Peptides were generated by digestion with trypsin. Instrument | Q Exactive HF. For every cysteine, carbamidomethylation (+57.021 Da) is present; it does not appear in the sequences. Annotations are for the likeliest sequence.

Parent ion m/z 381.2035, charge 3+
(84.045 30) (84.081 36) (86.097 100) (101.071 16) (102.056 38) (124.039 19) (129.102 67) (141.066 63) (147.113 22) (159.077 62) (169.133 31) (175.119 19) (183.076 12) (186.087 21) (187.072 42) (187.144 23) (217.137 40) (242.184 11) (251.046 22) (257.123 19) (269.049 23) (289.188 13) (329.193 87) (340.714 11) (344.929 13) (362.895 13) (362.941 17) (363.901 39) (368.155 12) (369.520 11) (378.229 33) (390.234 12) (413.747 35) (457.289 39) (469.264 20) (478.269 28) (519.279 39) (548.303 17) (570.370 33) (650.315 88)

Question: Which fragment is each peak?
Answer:
175.119	y1
329.193	y3
457.289	y4
570.370	y5
378.229	y7^2
413.747	y8^2
478.269	y9^2
187.072	b2
469.264	y9-18^2
159.077	a2
257.123	AGQ internal
84.045	imm. E-18
84.081	imm. K-17
86.097	imm. L/I
101.071	imm. Q
102.056	imm. E

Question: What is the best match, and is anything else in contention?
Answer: GEEAGQLKPGR
Probability: 99%